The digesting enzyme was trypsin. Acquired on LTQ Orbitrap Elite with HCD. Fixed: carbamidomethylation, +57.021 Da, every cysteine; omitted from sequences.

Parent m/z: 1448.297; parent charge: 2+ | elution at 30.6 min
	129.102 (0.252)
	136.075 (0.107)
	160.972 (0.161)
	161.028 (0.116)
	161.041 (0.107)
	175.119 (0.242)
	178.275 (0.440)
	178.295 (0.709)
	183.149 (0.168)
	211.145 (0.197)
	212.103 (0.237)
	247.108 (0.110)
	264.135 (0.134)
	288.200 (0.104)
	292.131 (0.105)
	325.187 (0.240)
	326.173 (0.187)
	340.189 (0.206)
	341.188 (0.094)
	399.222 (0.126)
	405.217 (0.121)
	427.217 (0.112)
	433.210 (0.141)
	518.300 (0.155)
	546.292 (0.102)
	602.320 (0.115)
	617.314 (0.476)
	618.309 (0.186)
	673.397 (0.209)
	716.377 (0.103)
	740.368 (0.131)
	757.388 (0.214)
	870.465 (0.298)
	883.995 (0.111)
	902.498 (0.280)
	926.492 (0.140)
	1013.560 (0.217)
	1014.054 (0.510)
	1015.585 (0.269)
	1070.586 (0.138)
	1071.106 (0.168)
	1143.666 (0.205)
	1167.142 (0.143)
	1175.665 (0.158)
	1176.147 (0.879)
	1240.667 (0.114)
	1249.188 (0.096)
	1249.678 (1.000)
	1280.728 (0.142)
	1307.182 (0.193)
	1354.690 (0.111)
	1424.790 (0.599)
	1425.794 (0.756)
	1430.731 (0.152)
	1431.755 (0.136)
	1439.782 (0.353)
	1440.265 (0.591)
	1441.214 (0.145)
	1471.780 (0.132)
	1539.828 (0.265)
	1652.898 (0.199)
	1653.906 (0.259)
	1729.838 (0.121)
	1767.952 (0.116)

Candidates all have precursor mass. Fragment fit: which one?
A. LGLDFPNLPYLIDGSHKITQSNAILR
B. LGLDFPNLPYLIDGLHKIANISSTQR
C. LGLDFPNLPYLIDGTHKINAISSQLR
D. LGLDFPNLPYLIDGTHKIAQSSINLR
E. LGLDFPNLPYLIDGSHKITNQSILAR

The answer is LGLDFPNLPYLIDGSHKITQSNAILR, option A. How many b and y ions does each candidate match? 18 for A, 12 for B, 14 for C, 13 for D and 16 for E.

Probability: 99%
Ions assigned: 175.119 is y1, 288.200 is y2, 673.397 is y6, 902.498 is y8, 1015.585 is y9, 1143.666 is y10, 1280.728 is y11, 1424.790 is y13, 1539.828 is y14, 1652.898 is y15, 1013.560 is y18++, 1175.665 is y21++, 1249.188 is y22++, 399.222 is b4, 546.292 is b5, 757.388 is b7, 870.465 is b8, 1471.780 is b13, 1167.142 is y21-NH3++, 1240.667 is y22-NH3++, 740.368 is b7-NH3, 1439.782 is precursor-NH3++, 325.187 is internal PNL, 433.210 is internal GLDF, 602.320 is internal PYLID, 136.075 is imm. Y, 1014.054 is y18++ M+1, 1425.794 is y13 M+1, 1653.906 is y15 M+1